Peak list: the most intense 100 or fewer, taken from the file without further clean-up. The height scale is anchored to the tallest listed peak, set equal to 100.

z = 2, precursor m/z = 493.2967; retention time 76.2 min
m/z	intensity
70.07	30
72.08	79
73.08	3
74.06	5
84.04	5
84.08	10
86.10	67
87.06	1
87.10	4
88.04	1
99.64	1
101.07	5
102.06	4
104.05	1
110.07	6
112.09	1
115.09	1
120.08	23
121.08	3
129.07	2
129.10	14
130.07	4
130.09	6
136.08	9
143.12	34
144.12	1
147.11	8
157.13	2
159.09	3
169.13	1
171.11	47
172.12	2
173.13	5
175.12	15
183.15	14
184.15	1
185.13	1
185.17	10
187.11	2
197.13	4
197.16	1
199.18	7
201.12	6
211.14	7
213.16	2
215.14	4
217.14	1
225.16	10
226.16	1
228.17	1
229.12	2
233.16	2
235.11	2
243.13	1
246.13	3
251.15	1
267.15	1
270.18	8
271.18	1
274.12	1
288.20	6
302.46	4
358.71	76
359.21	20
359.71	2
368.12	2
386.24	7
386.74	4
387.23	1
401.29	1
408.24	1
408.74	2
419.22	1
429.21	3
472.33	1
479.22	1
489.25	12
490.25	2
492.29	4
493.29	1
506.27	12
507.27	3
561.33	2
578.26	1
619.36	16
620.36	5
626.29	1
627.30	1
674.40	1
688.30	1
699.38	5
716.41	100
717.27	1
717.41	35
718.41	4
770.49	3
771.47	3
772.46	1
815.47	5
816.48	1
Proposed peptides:
- GLVPLW[+31.9898]LR - strong, 90%
PTMs: dioxidation on W6
Formula: C47H76N12O11
Monoisotopic mass: 984.5757 Da
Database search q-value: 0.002
Species: Nasonia vitripennis
Annotated peaks: y_5 (716.41), Imm-V (72.08), y_5++ (358.71), Imm-L/I (86.10), b_2 (171.11), y_5 13C (717.41), a_2 (143.12), Imm-P (70.07), y_5++ 13C (359.21), y_4 (619.36), y_1 (175.12), internal-PL-CO (183.15), y_3-NH3 (489.25), y_3 (506.27), internal-LV-CO (185.17), b_3 (270.18), internal-PL (211.14), y_2 (288.20), y_4 13C (620.36), y_6 (815.47), y_5-NH3 (699.38), Imm-L/I 13C (87.10), y_5 13C2 (718.41), internal-VP (197.13), internal-PLW[+31.9898] (429.21), Imm-W (159.09), y_3 13C (507.27), Imm-V 13C (73.08), y_5++ 13C2 (359.71), internal-LV (213.16), b_2 13C (172.12), y_3-NH3 13C (490.25), internal-PL-CO 13C (184.15), y_6++ (408.24), Imm-R-NH3 (112.09), y_2-NH3 (271.18), internal-VP-CO (169.13), y_6 13C (816.48), a_2 13C (144.12)

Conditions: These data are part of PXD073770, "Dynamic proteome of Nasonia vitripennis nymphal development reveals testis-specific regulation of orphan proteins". Material from Nasonia vitripennis was analysed. Digest: trypsin. Mass spectrometer used: Q Exactive HF.